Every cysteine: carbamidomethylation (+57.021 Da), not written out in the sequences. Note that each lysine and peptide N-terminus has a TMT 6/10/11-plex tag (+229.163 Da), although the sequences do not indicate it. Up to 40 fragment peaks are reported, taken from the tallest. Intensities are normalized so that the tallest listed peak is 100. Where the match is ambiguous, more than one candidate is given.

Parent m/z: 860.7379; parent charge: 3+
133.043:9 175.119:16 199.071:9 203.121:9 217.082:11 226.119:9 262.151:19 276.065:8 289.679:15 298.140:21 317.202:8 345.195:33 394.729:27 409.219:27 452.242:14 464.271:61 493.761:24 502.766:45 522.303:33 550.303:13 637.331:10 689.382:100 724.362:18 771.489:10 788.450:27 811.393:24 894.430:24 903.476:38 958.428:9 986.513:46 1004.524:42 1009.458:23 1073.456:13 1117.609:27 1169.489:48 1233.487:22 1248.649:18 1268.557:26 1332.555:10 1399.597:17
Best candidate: SFPEVNTLMVCDM[Oxidation]SSDIFSR - 99%
PTMs: oxidation on M13
Monoisotopic mass: 2579.1909 Da
Precursor mass error: +0.4 ppm
Explained intensity: 62%
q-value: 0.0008
Explained peaks: C(cam) immonium at 133.043, y1 at 175.119, y2 at 262.151, int. CD at 276.065, b1 at 317.202, y3 at 409.219, b2 at 464.271, y4 at 522.303, y5 at 637.331, y6 at 724.362, y7 at 811.393, y8-CH4SO at 894.430, b6 at 903.476, y8 at 958.428, b7-H2O at 986.513, b7 at 1004.524, y9-CH4SO at 1009.458, y9 at 1073.456, b8 at 1117.609, y10-CH4SO at 1169.489, y10 at 1233.487, b9 at 1248.649, y11-CH4SO at 1268.557, y11 at 1332.555, y12-CH4SO at 1399.597

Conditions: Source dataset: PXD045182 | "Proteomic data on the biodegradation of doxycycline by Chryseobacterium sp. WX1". Sample: Chryseobacterium sp. P567. The sample: strain: WX1; material: cells; time: 24 h; medium: doxycycline degradation medium. Protease: trypsin. The mass spectrometer used was Orbitrap Exploris 480, with HCD as the fragmentation method.